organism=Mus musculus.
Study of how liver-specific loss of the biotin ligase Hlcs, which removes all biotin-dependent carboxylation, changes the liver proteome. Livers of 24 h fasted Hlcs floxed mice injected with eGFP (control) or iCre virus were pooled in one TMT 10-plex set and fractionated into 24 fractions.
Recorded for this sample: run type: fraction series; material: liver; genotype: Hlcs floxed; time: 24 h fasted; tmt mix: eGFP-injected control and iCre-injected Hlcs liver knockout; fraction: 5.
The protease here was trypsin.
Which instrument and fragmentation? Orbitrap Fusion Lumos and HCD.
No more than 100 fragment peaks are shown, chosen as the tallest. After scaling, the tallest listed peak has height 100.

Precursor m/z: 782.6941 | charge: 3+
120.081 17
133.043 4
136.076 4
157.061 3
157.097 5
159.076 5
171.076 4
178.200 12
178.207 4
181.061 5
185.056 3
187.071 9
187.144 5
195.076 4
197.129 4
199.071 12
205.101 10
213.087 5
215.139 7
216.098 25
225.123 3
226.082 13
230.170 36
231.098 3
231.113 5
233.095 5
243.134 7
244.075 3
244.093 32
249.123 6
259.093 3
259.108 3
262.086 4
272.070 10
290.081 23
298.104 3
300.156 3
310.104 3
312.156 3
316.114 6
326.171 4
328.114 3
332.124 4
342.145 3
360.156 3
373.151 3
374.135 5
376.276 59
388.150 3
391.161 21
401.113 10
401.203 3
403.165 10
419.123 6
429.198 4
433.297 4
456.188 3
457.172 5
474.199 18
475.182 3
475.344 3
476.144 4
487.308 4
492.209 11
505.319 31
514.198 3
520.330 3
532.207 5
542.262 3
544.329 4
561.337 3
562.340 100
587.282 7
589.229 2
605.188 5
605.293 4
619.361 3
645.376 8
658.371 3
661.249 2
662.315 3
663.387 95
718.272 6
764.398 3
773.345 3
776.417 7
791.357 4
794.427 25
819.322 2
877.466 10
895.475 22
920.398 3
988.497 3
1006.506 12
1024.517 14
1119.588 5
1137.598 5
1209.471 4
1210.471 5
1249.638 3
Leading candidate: NEFTLGEEC[+57.0215]ELETMTGEK[+229.1629] - 0.99
Modified residues: carbamidomethylation on C9 and a TMT 6/10/11-plex tag on K18 | Precursor error: -0.0 ppm | Matched intensity: 84% | From protein: Fatty acid-binding protein, liver (Fabp1, P12710) | Protein positions: 61-78 | Species: Mus musculus
Marked peaks:
| m/z | ion |
|---|---|
| 562.340 | y_3 |
| 663.387 | y_4 |
| 376.276 | y_1 |
| 230.170 | cleaved tag |
| 244.093 | b_2 |
| 505.319 | y_2 |
| 794.427 | y_5 |
| 216.098 | a_2 |
| 290.081 | int. EC[+57.0215] |
| 895.475 | y_6 |
| 391.161 | b_3 |
| 474.199 | b_4-H2O |
| 120.081 | imm. F |
| 1024.517 | y_7 |
| 226.082 | b_2-H2O |
| 1006.506 | y_7-H2O |
| 492.209 | b_4 |
| 403.165 | int. C[+57.0215]EL |
| 272.070 | int. EC[+57.0215]-H2O |
| 877.466 | y_6-H2O |
| 205.101 | int. TM-CO |
| 401.113 | int. EEC[+57.0215]-H2O |
| 187.071 | int. GE |
| 645.376 | y_4-H2O |
| 243.134 | int. EL |
| 215.139 | int. TL |
| 587.282 | b_5-H2O |
| 776.417 | y_5-H2O |
| 316.114 | int. GEE |
| 249.123 | int. FT |
| 419.123 | int. EEC[+57.0215] |
| 233.095 | int. TM |
| 187.144 | int. TL-CO |
| 1210.471 | b_10 isotope |
| 213.087 | int. ET-H2O |
| 374.135 | b_3-NH3 |
| 532.207 | int. EC[+57.0215]EL |
| 1119.588 | y_8-H2O |
| 159.076 | int. TG |
| 1137.598 | y_8 |
| 231.113 | int. FT-H2O |
| 262.086 | int. EC[+57.0215]-CO |
| 197.129 | int. TL-H2O |
| 544.329 | y_3-H2O |
| 1209.471 | b_10 |
| 133.043 | imm. C(cam) |
| 791.357 | b_7 |
| 605.293 | b_5 |
| 476.144 | int. GEEC[+57.0215] |
| 429.198 | int. LGEE |
| 487.308 | y_2-H2O |
| 920.398 | b_8 |
| 662.315 | b_6 |
| 298.104 | int. GEE-H2O |
| 300.156 | int. LGE |
| 231.098 | int. ET |
| 373.151 | b_3-H2O |
| 401.203 | int. TLGE |
| 773.345 | b_7-H2O |
| 475.182 | b_4-NH3 |
| 259.093 | int. EE |
| 225.123 | int. EL-H2O |